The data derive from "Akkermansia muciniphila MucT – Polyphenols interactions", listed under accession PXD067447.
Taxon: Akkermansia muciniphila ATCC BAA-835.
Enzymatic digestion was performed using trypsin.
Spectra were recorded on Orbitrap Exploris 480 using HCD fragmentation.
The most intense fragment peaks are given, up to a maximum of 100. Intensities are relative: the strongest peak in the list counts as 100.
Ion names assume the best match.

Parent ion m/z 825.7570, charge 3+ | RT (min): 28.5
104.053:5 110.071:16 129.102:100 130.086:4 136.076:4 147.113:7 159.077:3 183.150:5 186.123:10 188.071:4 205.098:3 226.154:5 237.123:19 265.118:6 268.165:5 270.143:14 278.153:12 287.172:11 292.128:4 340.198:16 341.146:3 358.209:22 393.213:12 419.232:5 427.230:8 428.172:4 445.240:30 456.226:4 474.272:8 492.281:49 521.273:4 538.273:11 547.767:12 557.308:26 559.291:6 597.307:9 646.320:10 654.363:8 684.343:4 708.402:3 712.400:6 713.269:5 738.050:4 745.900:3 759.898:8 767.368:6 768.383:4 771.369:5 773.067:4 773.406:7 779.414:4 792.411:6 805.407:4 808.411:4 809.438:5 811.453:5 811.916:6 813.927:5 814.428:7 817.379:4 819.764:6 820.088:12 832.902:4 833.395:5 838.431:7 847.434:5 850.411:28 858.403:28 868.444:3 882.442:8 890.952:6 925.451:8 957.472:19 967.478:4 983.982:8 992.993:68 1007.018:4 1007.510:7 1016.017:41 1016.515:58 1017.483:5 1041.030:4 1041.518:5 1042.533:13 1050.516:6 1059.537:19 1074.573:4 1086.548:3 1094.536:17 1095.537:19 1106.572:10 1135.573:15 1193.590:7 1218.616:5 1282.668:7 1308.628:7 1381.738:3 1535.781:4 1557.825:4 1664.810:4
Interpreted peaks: M immonium = 104.05, H immonium = 110.07, y1-H2O = 129.10, y1-NH3 = 130.09, Y immonium = 136.08, y1 = 147.11, b2 = 159.08, int(PGL) = 268.17, b3-NH3 = 270.14, y2 = 278.15, b3 = 287.17, b4-H2O = 340.20, b4 = 358.21, b5-H2O = 427.23, b5 = 445.24, y5 = 521.27, y10^2 = 547.77, y11^2 = 597.31, y6 = 684.34, b8 = 712.40, b15^2 = 759.90, y14^2 = 768.38, y7 = 771.37, y22^3 = 773.07, y22^3+i = 773.41, b16^2 = 809.44, b9 = 811.45, prec-H2O^3 = 819.76, prec-NH3^3 = 820.09, y15^2 = 832.90, y8 = 858.40, y16^2 = 882.44, y9 = 957.47, y18^2 = 967.48, y19-H2O^2 = 1007.02, y19-NH3^2 = 1007.51, y19^2 = 1016.02, y19^2+i = 1016.52, b21-H2O^2 = 1041.03, b21-NH3^2 = 1041.52, y20-H2O^2 = 1050.52, y20^2 = 1059.54, y21-NH3^2 = 1086.55, y10 = 1094.54, y10+i = 1095.54, y11 = 1193.59, b13 = 1282.67, y12 = 1308.63, b14 = 1381.74, y14 = 1535.78, y15 = 1664.81
Rank 1: TGKASPGLVENLDVHVSSYGSVMK [99%]
Formula: C107H175N29O36S
Monoisotopic mass: 2474.2475 Da
Intensity explained: 58%
Species: Akkermansia muciniphila
Neutral mass: 2474.249 Da